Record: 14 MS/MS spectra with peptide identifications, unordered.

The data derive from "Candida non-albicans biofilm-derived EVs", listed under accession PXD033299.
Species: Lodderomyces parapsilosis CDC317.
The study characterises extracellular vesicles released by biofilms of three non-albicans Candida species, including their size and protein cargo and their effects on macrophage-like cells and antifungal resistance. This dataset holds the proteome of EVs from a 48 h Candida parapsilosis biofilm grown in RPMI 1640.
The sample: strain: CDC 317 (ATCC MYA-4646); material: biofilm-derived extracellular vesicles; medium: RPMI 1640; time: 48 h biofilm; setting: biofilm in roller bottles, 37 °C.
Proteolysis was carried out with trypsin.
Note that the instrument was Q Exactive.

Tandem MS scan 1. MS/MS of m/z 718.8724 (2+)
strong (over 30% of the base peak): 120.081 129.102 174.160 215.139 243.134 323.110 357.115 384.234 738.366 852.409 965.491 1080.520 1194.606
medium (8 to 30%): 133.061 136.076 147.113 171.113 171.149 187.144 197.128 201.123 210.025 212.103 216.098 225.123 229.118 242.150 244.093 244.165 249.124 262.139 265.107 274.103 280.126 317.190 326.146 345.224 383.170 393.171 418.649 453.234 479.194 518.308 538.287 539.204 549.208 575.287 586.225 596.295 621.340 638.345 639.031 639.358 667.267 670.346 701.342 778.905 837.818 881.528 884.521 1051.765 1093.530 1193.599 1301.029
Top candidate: ELLDLNAEYIDK selected as M+1, confident, 99%
Modifications: none | Formula: C64H102N14O23 | Calculated monoisotopic mass: 1434.7242 Da | Protein: Opaque-phase-specific protein OP4 (CPAR2_801850, G8BBX0) | Organism: Candida parapsilosis
Assignments: y1 147.113; y2 262.139; y4 538.287; y6 738.366; y7 852.409; y8 965.491; y9 1080.520; y10 1193.599; b2 243.134; y1-H2O 129.102; b2-H2O 225.123; b4-H2O 453.234; a2 215.139; Y immonium 136.076; y10 isotope 1194.606

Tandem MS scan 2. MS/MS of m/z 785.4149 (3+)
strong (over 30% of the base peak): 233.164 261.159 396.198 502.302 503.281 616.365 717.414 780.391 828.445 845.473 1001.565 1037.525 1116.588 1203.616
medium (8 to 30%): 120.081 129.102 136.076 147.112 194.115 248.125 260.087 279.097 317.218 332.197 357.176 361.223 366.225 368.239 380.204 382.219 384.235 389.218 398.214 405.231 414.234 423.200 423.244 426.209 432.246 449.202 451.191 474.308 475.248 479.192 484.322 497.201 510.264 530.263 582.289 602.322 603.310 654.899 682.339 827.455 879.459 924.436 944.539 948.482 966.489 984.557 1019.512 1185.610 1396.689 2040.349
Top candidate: IFAGIYDVSAISDGVQTIADAVK selected as M+1, confident, 99%
Modifications: none | Formula: C106H169N25O35 | Calculated monoisotopic mass: 2352.2213 Da | Protein: Uncharacterized protein (MP65, G8BJX3) | Organism: Candida parapsilosis
Assignments: y1 147.112; y3 317.218; y4 432.246; y5 503.281; y6 616.365; y7 717.414; y8 845.473; y8++ 423.244; y9 944.539; y10 1001.565; y11 1116.588; y12 1203.616; b2 261.159; b3 332.197; b4 389.218; b5 502.302; b7 780.391; b8 879.459; b9 966.489; b10 1037.525; y1-H2O 129.102; y4-H2O 414.234; y8-H2O 827.455; y8-NH3 828.445; y12-H2O 1185.610; b9-H2O 948.482; b10-H2O 1019.512; a2 233.164; a4 361.223; a5 474.308; internal SDG 260.087; internal YD 279.097; internal ADAV 357.176; internal GIYD 449.202; F immonium 120.081; Y immonium 136.076

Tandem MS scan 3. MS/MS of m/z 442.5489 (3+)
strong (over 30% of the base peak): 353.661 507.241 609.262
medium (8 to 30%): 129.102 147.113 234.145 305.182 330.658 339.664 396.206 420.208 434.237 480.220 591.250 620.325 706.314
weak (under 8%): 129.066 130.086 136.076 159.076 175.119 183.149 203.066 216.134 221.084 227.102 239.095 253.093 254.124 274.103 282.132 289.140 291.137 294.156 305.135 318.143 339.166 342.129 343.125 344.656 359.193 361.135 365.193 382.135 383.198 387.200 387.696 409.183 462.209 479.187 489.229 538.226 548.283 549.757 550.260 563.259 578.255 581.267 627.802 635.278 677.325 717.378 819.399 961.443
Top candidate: AGVHDEPISDASK, confident, 99%
Modifications: none | Formula: C55H88N16O22 | Calculated monoisotopic mass: 1324.6259 Da | Protein: Uncharacterized protein (CPAR2_301150, G8B927) | Organism: Candida parapsilosis
Assignments: y1 147.113; y2 234.145; y3 305.182; y4 420.208; y5 507.241; y5++ 254.124; y6 620.325; y7 717.378; y7++ 359.193; y9 961.443; y10++ 549.757; y12++ 627.802; b2 129.066; b4 365.193; b5 480.220; b6 609.262; b6++ 305.135; b7 706.314; b7++ 353.661; b8 819.399; y1-H2O 129.102; y1-NH3 130.086; y2-H2O 216.134; y5-H2O 489.229; b5-H2O 462.209; b6-H2O 591.250; b7-H2O++ 344.656; b12-H2O++ 581.267; internal AS 159.076; internal SD 203.066; internal EP 227.102; internal HD 253.093; internal SDA 274.103; internal GVH 294.156; internal DEP 342.129; internal SDAS 361.135; internal HDE 382.135; internal GVHD 409.183; internal HDEP 479.187

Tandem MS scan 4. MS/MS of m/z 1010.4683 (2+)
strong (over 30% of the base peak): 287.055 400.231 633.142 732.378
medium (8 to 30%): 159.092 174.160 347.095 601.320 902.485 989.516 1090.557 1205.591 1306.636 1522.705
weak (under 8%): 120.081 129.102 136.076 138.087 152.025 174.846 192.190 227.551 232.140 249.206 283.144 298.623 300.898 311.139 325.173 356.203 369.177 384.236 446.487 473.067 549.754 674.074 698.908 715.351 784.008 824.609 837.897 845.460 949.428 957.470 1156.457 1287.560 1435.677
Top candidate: FYWSETDTSGIPGAQFGR selected as M+1, confident, 99%
Modifications: none | Formula: C92H127N23O29 | Calculated monoisotopic mass: 2017.9170 Da | Protein: Uncharacterized protein (CPAR2_301150, G8B927) | Organism: Candida parapsilosis
Assignments: y2 232.140; y7 732.378; y8 845.460; y9 902.485; y10 989.516; y11 1090.557; y12 1205.591; y13 1306.636; y14 1435.677; y15 1522.705; b2 311.139; b11 1287.560; y7-NH3 715.351; b10-H2O 1156.457; a2 283.144; F immonium 120.081; Y immonium 136.076; W immonium 159.092

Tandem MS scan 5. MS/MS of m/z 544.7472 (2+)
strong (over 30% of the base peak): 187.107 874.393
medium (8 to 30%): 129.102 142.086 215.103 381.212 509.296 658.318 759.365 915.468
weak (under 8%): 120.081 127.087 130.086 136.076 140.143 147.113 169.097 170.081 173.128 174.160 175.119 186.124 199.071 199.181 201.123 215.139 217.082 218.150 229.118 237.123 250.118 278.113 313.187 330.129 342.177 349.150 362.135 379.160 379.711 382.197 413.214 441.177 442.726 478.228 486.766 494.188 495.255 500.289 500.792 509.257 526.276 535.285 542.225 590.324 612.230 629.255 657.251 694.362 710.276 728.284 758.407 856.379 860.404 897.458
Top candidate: DVDTYNYAK, confident, 99%
Modifications: none | Formula: C48H69N11O18 | Calculated monoisotopic mass: 1087.4822 Da | Protein: SCP domain-containing protein (A0AAJ8VZ86) | Organism: Candida parapsilosis
Assignments: y1 147.113; y2 218.150; y3 381.212; y4 495.255; y5 658.318; y6 759.365; y7 874.393; b2 215.103; b3 330.129; y1-H2O 129.102; y1-NH3 130.086; y2-NH3 201.123; y4-NH3 478.228; y7-H2O 856.379; a2 187.107; internal DT-H2O 199.071; internal DT 217.082; internal YN-CO 250.118; internal YN 278.113; internal NYA 349.150; internal TYN 379.160; internal YNY 441.177; internal DTYN 494.188; internal TYNY 542.225; Y immonium 136.076

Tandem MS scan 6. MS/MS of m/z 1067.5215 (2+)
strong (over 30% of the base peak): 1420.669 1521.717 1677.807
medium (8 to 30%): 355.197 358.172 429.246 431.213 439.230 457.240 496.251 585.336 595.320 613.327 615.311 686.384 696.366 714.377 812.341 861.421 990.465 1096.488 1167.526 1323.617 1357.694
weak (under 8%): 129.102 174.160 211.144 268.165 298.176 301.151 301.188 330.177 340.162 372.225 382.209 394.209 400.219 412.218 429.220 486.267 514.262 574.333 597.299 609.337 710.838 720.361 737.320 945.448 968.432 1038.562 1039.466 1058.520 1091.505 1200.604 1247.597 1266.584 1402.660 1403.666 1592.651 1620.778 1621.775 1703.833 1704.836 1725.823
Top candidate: GGVSGVGVTPGVAGAGVHDEPISD, confident, 99%
Modifications: none | Formula: C90H144N26O34 | Calculated monoisotopic mass: 2133.0338 Da | Protein: Uncharacterized protein (CPAR2_301150, G8B927) | Organism: Candida parapsilosis
Assignments: y4 431.213; y7 812.341; y9 968.432; y10 1039.466; y11 1096.488; y12 1167.526; y13 1266.584; y14 1323.617; y15 1420.669; y15++ 710.838; y16 1521.717; y17 1620.778; y18 1677.807; b4 301.151; b5 358.172; b6 457.240; b7 514.262; b8 613.327; b9 714.377; b13 1038.562; b20 1703.833; y15-H2O 1402.660; b5-H2O 340.162; b6-H2O 439.230; b7-H2O 496.251; b8-H2O 595.320; b9-H2O 696.366; a5 330.177; a6 429.246; a7 486.267; a8 585.336; a9 686.384; prec-H2O++ 1058.520; internal PI 211.144; internal VTP 298.176; internal GVTP 355.197; internal PGVAG 382.209; y15-H2O isotope 1403.666; y17 isotope 1621.775; b20 isotope 1704.836

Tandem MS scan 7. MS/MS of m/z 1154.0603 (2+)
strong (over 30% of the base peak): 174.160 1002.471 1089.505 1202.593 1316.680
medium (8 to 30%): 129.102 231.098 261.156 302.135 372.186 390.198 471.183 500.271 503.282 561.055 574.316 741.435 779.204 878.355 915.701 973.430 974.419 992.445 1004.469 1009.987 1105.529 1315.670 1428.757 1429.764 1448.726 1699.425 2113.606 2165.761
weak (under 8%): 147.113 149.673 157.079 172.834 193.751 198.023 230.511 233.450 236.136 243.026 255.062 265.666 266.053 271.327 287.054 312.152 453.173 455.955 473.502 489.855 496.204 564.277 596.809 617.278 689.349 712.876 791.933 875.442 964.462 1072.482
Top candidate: TEALDSNM(ox)LIISPTDDAIENK selected as M+1, confident, 99%
Modifications: oxidation on M8 | Formula: C96H160N24O39S | Calculated monoisotopic mass: 2305.0995 Da | Protein: FAS1 domain-containing protein (CPAR2_108490, G8B8M6) | Organism: Candida parapsilosis
Assignments: y1 147.113; y2 261.156; y3 390.198; y4 503.282; y5 574.316; y6 689.349; y9 1002.471; y10 1089.505; y11 1202.593; y12 1315.670; y13 1428.757; b2 231.098; b3 302.135; b6 617.278; b8 878.355; y1-H2O 129.102; y3-H2O 372.186; y10-NH3 1072.482; b9-H2O 973.430; b9-NH3 974.419; y12 isotope 1316.680; y13 isotope 1429.764

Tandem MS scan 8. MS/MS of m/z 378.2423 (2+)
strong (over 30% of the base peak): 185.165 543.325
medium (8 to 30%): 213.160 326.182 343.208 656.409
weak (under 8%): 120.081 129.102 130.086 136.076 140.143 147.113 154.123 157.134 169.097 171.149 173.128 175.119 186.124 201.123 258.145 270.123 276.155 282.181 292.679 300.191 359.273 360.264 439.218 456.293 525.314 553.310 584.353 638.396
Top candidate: VISIPAR, confident, 99%
Modifications: none | Formula: C34H62N10O9 | Calculated monoisotopic mass: 754.4701 Da | Protein: Uncharacterized protein (YWP1, G8BAP4) | Organism: Candida parapsilosis
Assignments: y1 175.119; y3 343.208; y4 456.293; y5 543.325; y6 656.409; b2 213.160; b3 300.191; y3-NH3 326.182; y5-H2O 525.314; y6-H2O 638.396; b3-H2O 282.181; a2 185.165; internal PA 169.097; internal IS-CO 173.128; internal IS 201.123

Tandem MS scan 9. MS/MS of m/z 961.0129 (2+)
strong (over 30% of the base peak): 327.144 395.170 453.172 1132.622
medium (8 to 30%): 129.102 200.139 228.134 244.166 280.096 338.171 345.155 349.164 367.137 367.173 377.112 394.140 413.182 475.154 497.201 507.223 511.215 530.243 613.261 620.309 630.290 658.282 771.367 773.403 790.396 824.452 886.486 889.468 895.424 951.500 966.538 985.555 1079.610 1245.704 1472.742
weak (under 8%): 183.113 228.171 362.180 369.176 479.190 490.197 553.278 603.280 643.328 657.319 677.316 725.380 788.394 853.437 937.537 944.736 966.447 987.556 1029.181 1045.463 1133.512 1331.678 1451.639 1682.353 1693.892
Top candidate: QVENGFIFVIDDSLVKP selected as M+1, fairly confident, 90%
Modifications: none | Formula: C89H138N20O27 | Calculated monoisotopic mass: 1919.0040 Da | Protein: FAS1 domain-containing protein (CPAR2_108490, G8B8M6) | Organism: Candida parapsilosis
Assignments: y2 244.166; y7 773.403; y8 886.486; y9 985.555; y10 1132.622; y11 1245.704; b2 228.134; b7 788.394; b5-NH3 511.215; b6-NH3 658.282; b7-NH3 771.367; a2 200.139; prec-H2O++ 951.500

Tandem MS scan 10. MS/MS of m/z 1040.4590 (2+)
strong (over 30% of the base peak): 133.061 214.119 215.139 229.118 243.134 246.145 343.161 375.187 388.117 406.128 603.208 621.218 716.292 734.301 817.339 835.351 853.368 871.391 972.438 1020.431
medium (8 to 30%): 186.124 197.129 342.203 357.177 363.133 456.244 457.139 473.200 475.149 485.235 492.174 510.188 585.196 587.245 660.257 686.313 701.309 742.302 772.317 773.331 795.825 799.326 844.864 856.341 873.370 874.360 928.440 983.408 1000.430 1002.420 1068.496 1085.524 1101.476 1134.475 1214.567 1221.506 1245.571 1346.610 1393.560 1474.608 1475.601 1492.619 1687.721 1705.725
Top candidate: EEM(ox)SQLTGQNSGDVNVEIN, confident, 99%
Modifications: oxidation on M3 | Formula: C82H134N24O37S | Calculated monoisotopic mass: 2078.9062 Da | Protein: Keratin, type I cytoskeletal 9 (KRT9, P35527) | Organism: Homo sapiens
Assignments: y1 133.061; y2 246.145; y3 375.187; y12 1245.571; y13 1346.610; b3 406.128; b5 621.218; b6 734.301; b7 835.351; b9 1020.431; b10 1134.475; b11 1221.506; b13 1393.560; b14 1492.619; b16 1705.725; y2-NH3 229.118; y3-H2O 357.177; y4-H2O 456.244; y9-H2O 928.440; b3-H2O 388.117; b4-H2O 475.149; b5-H2O 603.208; b6-H2O 716.292; b7-H2O 817.339; b8-H2O 874.360; b9-H2O 1002.420; b14-H2O 1474.608; b14-NH3 1475.601; b16-H2O 1687.721; internal VN-CO 186.124; internal LT-H2O 197.129; internal VN 214.119; internal LT 215.139; internal EI 243.134; internal VEI 342.203; internal NVE 343.161; internal M(ox)SQ 363.133; internal EM(ox)SQ 492.174

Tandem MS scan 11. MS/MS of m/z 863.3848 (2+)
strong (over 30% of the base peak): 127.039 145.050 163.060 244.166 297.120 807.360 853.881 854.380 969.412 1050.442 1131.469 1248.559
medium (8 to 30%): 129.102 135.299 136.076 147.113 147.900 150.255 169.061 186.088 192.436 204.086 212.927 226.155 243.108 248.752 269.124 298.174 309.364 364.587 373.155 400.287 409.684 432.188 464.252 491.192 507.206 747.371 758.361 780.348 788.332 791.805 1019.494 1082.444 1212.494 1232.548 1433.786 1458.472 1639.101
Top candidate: QGGAYNDNGQQQGYPK selected as M+1, fairly confident, 90%
Modifications: none | Formula: C72H105N23O27 | Calculated monoisotopic mass: 1723.7550 Da | Protein: Uncharacterized protein (CPAR2_602600, G8B5E9) | Organism: Candida parapsilosis
Assignments: y1 147.113; y2 244.166; y4 464.252; y9 1019.494; y11 1248.559; b2 186.088; b3 243.108; y1-H2O 129.102; y2-H2O 226.155; b2-NH3 169.061; b4-NH3 297.120; prec-H2O++ 853.881; prec-NH3++ 854.380; Y immonium 136.076

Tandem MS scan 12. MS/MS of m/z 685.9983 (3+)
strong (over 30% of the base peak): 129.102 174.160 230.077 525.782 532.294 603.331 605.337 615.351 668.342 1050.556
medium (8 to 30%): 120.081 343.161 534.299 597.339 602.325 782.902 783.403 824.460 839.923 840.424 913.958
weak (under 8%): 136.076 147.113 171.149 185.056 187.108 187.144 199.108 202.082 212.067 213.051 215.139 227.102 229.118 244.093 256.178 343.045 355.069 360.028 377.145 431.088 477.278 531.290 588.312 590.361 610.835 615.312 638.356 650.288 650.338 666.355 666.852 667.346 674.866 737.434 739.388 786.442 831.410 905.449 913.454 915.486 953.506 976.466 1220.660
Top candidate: DNFNSEQGLPESFISSRK selected as M+1, confident, 99%
Modifications: none | Formula: C88H135N25O32 | Calculated monoisotopic mass: 2053.9705 Da | Protein: Uncharacterized protein (CPAR2_301150, G8B927) | Organism: Candida parapsilosis
Assignments: y1 147.113; y4 477.278; y5 590.361; y6 737.434; y7 824.460; y8 953.506; y9 1050.556; y9++ 525.782; y11 1220.660; y11++ 610.835; y12++ 674.866; y13++ 739.388; y14++ 782.902; y15++ 839.923; y16++ 913.454; b2 230.077; b3 377.145; y1-H2O 129.102; y11-NH3++ 602.325; y12-NH3++ 666.355; y15-NH3++ 831.410; b2-H2O 212.067; b2-NH3 213.051; a2 202.082; F immonium 120.081; y12-NH3++ isotope 666.852; y14++ isotope 783.403; y15++ isotope 840.424; y16++ isotope 913.958

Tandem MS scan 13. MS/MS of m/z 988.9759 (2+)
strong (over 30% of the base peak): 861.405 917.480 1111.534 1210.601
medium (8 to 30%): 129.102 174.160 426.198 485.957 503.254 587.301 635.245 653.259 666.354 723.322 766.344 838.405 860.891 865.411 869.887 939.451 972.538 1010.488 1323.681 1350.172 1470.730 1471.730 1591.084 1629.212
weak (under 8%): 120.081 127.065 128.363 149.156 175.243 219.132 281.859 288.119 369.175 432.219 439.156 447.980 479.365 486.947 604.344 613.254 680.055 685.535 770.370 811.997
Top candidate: TGEAFM(ox)LVTATGDSTFVGR selected as M+1, confident, 99%
Modifications: oxidation on M6 | Formula: C85H134N22O30S | Calculated monoisotopic mass: 1974.9357 Da | Protein: Plasma membrane ATPase (PMA1, G8BGS3) | Organism: Candida parapsilosis
Assignments: y6 666.354; y8 838.405; y9 939.451; y10 1010.488; y11 1111.534; y12 1210.601; y13 1323.681; y14 1470.730; b3 288.119; b6 653.259; b7 766.344; b8 865.411; b6-H2O 635.245; F immonium 120.081; y14 isotope 1471.730

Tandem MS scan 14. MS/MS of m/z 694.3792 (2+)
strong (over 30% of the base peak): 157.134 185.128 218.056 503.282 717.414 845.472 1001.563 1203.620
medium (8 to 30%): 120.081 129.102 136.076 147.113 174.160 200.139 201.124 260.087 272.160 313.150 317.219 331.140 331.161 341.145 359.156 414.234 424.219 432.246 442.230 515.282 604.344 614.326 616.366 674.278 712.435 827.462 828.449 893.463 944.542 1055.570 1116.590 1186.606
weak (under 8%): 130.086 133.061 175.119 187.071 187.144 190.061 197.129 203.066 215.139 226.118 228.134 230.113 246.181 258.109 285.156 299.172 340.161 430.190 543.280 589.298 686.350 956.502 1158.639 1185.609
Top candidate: AISDGVQTIADAVK, fairly confident, 90%
Modifications: none | Formula: C59H102N16O22 | Calculated monoisotopic mass: 1386.7355 Da | Protein: Uncharacterized protein (MP65, G8BJX3) | Organism: Candida parapsilosis
Assignments: y1 147.113; y2 246.181; y3 317.219; y4 432.246; y5 503.282; y6 616.366; y7 717.414; y8 845.472; y9 944.542; y10 1001.563; y11 1116.590; y12 1203.620; b2 185.128; b3 272.160; b6 543.280; b10 956.502; y1-H2O 129.102; y1-NH3 130.086; y4-H2O 414.234; y8-H2O 827.462; y8-NH3 828.449; y12-H2O 1185.609; a2 157.134; a6 515.282; internal AD 187.071; internal TI-CO 187.144; internal TI-H2O 197.129; internal VQ-CO 200.139; internal IS 201.124; internal SD 203.066; internal TI 215.139; internal VQ 228.134; internal QT 230.113; internal ADA 258.109; internal SDG 260.087; internal GVQ 285.156; internal SDGV 359.156; y12-H2O isotope 1186.606